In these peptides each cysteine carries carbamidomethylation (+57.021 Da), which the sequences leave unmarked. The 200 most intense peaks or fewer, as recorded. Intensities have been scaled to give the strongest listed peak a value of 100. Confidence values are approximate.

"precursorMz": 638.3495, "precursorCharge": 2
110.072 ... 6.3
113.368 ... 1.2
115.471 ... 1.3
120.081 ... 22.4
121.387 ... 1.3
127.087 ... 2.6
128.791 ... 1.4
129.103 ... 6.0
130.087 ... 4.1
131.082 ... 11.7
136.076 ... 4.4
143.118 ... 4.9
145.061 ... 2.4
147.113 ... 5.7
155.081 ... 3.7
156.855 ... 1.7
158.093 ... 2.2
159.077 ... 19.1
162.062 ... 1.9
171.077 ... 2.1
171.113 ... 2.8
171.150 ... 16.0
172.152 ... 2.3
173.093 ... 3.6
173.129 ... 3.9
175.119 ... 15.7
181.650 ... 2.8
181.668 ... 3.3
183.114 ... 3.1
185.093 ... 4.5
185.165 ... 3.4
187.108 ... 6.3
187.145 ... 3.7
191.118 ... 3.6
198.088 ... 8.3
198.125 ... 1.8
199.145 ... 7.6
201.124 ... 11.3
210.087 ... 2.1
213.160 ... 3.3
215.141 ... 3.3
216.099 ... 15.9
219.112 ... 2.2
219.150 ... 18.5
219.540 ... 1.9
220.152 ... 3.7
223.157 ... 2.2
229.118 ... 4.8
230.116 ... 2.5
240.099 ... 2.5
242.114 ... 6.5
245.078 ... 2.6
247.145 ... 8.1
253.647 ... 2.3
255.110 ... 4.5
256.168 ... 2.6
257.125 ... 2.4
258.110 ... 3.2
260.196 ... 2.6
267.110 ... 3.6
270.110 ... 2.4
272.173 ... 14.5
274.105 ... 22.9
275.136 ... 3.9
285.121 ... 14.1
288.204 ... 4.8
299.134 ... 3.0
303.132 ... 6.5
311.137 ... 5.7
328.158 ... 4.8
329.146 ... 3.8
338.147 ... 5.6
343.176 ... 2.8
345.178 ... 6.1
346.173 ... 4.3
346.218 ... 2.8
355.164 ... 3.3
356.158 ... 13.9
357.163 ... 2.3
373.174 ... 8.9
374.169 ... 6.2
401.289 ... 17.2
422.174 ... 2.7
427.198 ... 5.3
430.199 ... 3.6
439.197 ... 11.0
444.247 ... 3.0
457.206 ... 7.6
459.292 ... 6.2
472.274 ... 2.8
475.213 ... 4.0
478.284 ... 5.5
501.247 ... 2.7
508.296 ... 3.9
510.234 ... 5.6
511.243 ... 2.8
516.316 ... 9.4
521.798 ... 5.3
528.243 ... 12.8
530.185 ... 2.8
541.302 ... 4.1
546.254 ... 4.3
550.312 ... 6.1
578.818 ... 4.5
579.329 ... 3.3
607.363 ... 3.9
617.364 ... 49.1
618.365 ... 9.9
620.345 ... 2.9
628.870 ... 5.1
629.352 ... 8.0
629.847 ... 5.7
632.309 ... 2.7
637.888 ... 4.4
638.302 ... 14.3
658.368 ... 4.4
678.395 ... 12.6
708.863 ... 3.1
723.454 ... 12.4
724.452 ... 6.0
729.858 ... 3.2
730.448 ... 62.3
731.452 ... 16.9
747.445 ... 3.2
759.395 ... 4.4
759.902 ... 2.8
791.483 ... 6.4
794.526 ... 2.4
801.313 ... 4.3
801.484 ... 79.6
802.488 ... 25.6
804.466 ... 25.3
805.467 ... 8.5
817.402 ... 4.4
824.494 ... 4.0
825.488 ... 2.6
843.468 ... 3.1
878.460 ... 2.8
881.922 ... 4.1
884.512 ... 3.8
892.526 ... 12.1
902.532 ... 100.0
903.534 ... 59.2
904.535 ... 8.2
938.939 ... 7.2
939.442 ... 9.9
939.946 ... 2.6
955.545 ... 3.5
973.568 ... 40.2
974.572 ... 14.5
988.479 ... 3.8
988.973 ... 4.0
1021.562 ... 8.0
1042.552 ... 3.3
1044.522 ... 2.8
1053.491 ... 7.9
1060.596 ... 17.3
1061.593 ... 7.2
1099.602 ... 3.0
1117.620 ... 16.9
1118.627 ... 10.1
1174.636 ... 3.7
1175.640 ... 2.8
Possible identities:
1. TGGSATAITDLLR (confidence 0.99)
Mods: none; Intensity explained: 57%; Bonds covered: 12 of 12; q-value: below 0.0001; Observed mass: 1274.684 Da; Residues the ladder does not order: none
Peak labels: a2 (131.082), internal GS (145.061), internal AT-H2O (155.081), y1-NH3 (158.093), b2 (159.077), internal AT (173.093), y1 (175.119), internal IT-CO (187.145), b3-H2O (198.088), internal DL-CO (201.124), internal IT (215.141), b3 (216.099), internal DL (229.118), a4 (275.136), b4-H2O (285.121), y2 (288.204), b4 (303.132), a5 (346.173), b5-H2O (356.158), b5-H2O isotope (357.163), b5 (374.169), y3 (401.289), b6-H2O (457.206), b6 (475.213), y9-H2O++ (478.284), y4 (516.316), y10-H2O++ (521.798), b7-H2O (528.243), b7 (546.254), y11-H2O++ (550.312), y12-H2O++ (578.818), y5 (617.364), y5 isotope (618.365), precursor-H2O++ (629.352), y6 (730.448), y6 isotope (731.452), y7 (801.484), y7 isotope (802.488), y8-H2O (884.512), y8 (902.532), y8 isotope (903.534), y8 2nd isotope (904.535), y9 (973.568), y9 isotope (974.572), y10 (1060.596), y10 isotope (1061.593), y11-H2O (1099.602), y11 (1117.620), y11 isotope (1118.627), y12 (1174.636), y12 isotope (1175.640)
Another precursor seems to contribute: AALETLAVVAYR/2 at m/z 638.87, with b3 (256.168), y6 (678.395), y7 (791.483), y8 (892.526)

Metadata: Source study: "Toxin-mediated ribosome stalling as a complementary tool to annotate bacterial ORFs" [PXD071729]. The sample originates from Mycobacterium tuberculosis H37Rv. The peptides come from proteins digested with trypsin. The experiment used Orbitrap Eclipse as its mass spectrometer.